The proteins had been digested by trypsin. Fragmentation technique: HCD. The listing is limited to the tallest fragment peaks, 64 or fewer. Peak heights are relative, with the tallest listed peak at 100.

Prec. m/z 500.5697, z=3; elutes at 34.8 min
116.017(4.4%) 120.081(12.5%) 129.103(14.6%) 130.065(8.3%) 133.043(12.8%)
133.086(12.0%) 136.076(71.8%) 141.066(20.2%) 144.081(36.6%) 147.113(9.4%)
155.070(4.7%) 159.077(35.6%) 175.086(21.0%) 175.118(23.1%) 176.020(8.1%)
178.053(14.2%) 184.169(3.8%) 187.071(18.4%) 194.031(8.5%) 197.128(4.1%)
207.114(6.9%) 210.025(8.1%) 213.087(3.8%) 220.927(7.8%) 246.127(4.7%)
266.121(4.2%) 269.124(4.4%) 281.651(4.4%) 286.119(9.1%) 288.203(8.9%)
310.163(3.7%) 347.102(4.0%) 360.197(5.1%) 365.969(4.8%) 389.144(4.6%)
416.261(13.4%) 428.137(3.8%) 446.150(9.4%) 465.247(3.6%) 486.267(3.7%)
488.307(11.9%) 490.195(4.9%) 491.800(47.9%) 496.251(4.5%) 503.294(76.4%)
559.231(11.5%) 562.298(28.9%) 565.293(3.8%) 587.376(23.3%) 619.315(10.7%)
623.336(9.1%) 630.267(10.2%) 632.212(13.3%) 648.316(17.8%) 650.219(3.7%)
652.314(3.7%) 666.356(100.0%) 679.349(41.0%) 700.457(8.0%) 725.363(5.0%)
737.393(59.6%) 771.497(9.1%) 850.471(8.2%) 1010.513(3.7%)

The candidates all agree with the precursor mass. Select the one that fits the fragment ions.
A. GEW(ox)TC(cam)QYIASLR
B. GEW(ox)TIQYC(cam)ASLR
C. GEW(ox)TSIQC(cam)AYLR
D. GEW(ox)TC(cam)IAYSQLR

(D)

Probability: 90%
Matched peaks: y1 +R at 175.118, y2 +L at 288.203, y3 +Q at 416.261, y4 +S at 503.294, y5 +Y at 666.356, y6 +A at 737.393, y7 +I at 850.471, y8 +C(cam) at 1010.513, b2 +GE at 187.071, b3 +W(ox) at 389.144, b4 +T at 490.195, b5 +C(cam) at 650.219, y4-NH3 at 486.267, y6-H2O++ at 360.197, y10-H2O++ at 648.316, b5-H2O at 632.212, a2 at 159.077, immonium C(cam) at 133.043, immonium Y at 136.076